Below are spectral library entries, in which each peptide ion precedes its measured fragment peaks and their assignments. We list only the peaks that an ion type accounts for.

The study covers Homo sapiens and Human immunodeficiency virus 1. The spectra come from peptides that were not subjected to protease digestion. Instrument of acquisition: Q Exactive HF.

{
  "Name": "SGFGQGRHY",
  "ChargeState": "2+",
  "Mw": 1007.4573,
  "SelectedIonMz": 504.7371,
  "MZ": [84.045, 101.071, 110.071, 117.066, 120.081, 136.076, 145.061, 177.102, 182.081, 205.097, 274.119, 292.129, 319.140, 330.664, 349.150, 399.210, 532.263, 643.294, 660.321, 690.331, 700.316, 717.343, 799.397, 827.390, 847.384, 864.410, 921.430, 1008.464],
  "h": [3, 4, 14, 5, 100, 15, 7, 7, 7, 5, 4, 8, 8, 2, 4, 2, 30, 6, 13, 6, 8, 73, 20, 15, 7, 42, 21, 83],
  "assignment": ["Q-NH3 immonium", "Q immonium", "H immonium", "a2", "F immonium", "Y immonium", "b2", "internal GF-CO", "y1", "internal GF", "b3-H2O", "b3", "y2", "y5²⁺", "b4", "internal GQGR", "y4", "y5-NH3", "y5", "b7", "y6-NH3", "y6", "a8", "b8", "y7-NH3", "y7", "y8", "precursor"]
}
Confidence in the match: secure, 99%

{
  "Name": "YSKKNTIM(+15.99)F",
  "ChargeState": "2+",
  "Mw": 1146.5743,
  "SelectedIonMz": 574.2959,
  "MZ": [84.081, 86.096, 120.081, 136.076, 166.086, 223.107, 249.123, 251.102, 295.111, 313.121, 507.291, 807.470, 817.455, 835.464, 897.484, 918.502, 954.507, 982.498, 984.517, 1147.579],
  "h": [39, 36, 25, 61, 13, 20, 33, 10, 8, 46, 4, 15, 14, 29, 13, 81, 7, 12, 24, 100],
  "assignment": ["K-NH3 immonium", "L/I immonium", "F immonium", "Y immonium", "y1", "a2", "y2-CH4SO", "b2", "y2-H2O", "y2", "b4", "a7", "b7-H2O", "b7", "y7", "b8-CH4SO", "a8", "b8", "y8", "precursor"]
}
Confidence in the match: secure, 99%

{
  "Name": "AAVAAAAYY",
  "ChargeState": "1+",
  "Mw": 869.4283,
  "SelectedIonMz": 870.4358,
  "MZ": [207.113, 214.118, 235.108, 242.150, 285.155, 285.192, 306.144, 313.187, 345.144, 356.229, 377.182, 384.224, 398.171, 427.266, 455.261, 487.219, 498.303, 508.287, 526.298, 558.255, 629.292, 661.366, 671.351, 689.360, 852.426],
  "h": [3, 7, 5, 7, 22, 4, 4, 18, 7, 12, 9, 41, 8, 15, 100, 2, 16, 6, 99, 3, 2, 9, 6, 39, 2],
  "assignment": ["internal AY-CO", "internal AAA", "internal AY", "b3", "internal AAAA", "a4", "internal AAY", "b4", "y2", "a5", "internal AAAY", "b5", "y3-H2O", "a6", "b6", "y4", "a7", "b7-H2O", "b7", "y5", "y6", "a8", "b8-H2O", "b8", "precursor-H2O"]
}
Confidence in the match: secure, 99%

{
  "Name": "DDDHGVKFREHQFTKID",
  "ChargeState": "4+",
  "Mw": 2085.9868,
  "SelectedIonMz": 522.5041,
  "MZ": [203.066, 231.061, 247.128, 375.223, 476.271, 623.338, 733.386, 1308.604, 1318.586, 1320.663, 1336.599, 1464.651, 1604.850, 1694.762, 1712.775, 1723.891, 1741.908, 1838.919, 1953.945, 1971.965, 2086.988],
  "h": [6, 7, 8, 7, 11, 8, 30, 17, 7, 6, 34, 25, 23, 12, 9, 9, 43, 9, 14, 13, 100],
  "assignment": ["a2", "b2", "y2", "y3", "y4", "y5", "y6-H2O", "a11", "b11-H2O", "y10", "b11", "b12", "y13", "b14-H2O", "b14", "y14-H2O", "y14", "y15-H2O", "b16", "y16", "precursor"]
}
Confidence in the match: secure, 99%